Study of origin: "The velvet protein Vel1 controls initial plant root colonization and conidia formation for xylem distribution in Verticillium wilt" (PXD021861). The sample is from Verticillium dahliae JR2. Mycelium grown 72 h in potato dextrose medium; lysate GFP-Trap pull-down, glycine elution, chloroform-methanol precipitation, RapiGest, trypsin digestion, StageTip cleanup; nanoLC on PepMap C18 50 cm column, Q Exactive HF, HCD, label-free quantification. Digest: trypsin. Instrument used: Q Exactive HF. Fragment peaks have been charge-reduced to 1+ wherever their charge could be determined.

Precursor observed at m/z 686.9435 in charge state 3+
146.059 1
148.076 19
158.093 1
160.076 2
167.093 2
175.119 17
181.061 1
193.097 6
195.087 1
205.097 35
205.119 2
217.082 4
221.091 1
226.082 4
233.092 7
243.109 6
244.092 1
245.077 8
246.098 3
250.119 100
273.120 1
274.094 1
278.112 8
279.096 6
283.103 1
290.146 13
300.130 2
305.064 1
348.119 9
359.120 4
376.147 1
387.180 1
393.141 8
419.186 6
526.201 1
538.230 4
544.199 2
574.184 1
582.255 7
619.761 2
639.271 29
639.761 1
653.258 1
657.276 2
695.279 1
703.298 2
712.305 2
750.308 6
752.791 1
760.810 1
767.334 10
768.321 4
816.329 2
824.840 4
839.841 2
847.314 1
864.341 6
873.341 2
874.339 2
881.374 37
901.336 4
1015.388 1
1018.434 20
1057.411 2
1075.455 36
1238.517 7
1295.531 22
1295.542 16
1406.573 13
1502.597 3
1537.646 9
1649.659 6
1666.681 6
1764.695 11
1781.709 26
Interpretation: [Carbamidomethyl]-GYDENQGYGHNQGYEDR
Chance of being right: 70%
Fragment ions: y1+ 175.12, y2+ 290.15, y3+ 419.19, y4+ 582.26, y5+ 639.27, y6+ 767.33, y7+ 881.37, y8+ 1018.43, y9+ 1075.46, y9++ 538.23, y10+ 1238.52, y10++ 619.76, y11+ 1295.54, y12++ 712.31, y13+ 1537.65, y14+ 1666.68, y15+ 1781.71, b2+ 278.11, b3+ 393.14, y1-NH3+ 158.09, y2-NH3+ 273.12, y6-NH3+ 750.31, y7-NH3+ 864.34, y11-NH3++ 639.76, y12-NH3+ 1406.57, y12-H2O++ 703.30, y13-NH3++ 760.81, y14-NH3+ 1649.66, y14-H2O++ 824.84, y15-NH3+ 1764.70, a2+ 250.12, GH-CO internal 167.09, GY-CO internal 193.10, GH internal 195.09, DE-CO internal 217.08, GY internal 221.09, EN-H2O internal 226.08, NQ internal 243.11, EN internal 244.09, DE internal 245.08, YD internal 279.10, NQG internal 300.13, DEN internal 359.12